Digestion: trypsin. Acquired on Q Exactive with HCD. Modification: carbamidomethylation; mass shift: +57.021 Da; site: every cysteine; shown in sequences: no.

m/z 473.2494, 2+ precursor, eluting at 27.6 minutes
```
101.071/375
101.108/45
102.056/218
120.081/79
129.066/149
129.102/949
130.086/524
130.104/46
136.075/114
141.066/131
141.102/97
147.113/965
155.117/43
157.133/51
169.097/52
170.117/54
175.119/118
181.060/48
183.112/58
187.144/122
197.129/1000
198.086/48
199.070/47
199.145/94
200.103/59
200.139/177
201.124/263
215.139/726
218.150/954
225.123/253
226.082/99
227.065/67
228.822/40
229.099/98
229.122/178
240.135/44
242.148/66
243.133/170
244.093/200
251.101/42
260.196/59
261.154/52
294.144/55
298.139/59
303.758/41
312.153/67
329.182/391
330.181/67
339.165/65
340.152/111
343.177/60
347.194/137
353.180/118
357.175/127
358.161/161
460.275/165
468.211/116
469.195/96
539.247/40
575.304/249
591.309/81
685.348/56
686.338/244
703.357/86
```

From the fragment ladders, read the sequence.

The precursor's neutral mass is 944.484 Da, given m/z 473.2494 and charge 2+.

Start at 19.018 (water plus a proton) and follow the y series from the C-terminus:
y1 147.113: +128.095 = K
y2 218.150: +71.037 = A
y3 347.194: +129.044 = E
y4 460.275: +113.081 = L/I
y5 575.304: +115.029 = D
y6 703.357: +128.053 = Q
What is left from the last y ion to MH+: 242.13 = a gap consistent with E + L/I, or K + N

That gives [gap 242.13]QDLEAK; these steps do not settle the rest. L is written for L/I.

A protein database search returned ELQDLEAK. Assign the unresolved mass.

- EL: calculated 242.127, observed 242.13
Whole peptide: calculated 944.481 Da, measured 944.484.

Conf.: very high
Ions assigned: 147.113 -> y(1), 218.150 -> y(2), 347.194 -> y(3), 460.275 -> y(4), 575.304 -> y(5), 703.357 -> y(6), 243.133 -> b(2), 129.102 -> y(1)-H2O, 130.086 -> y(1)-NH3, 200.139 -> y(2)-H2O, 201.124 -> y(2)-NH3, 329.182 -> y(3)-H2O, 685.348 -> y(6)-H2O, 686.338 -> y(6)-NH3, 343.177 -> y(6)-H2O 2+, 225.123 -> b(2)-H2O, 353.180 -> b(3)-H2O, 468.211 -> b(4)-H2O, 469.195 -> b(4)-NH3, 102.056 -> a(1), 215.139 -> a(2), 242.148 -> internal-LQ, 244.093 -> internal-QD, 340.152 -> internal-DLE-H2O, 357.175 -> internal-LQD, 358.161 -> internal-DLE, 101.071 -> immonium Q, 101.108 -> immonium K, 130.104 -> y(1)-H2O iso1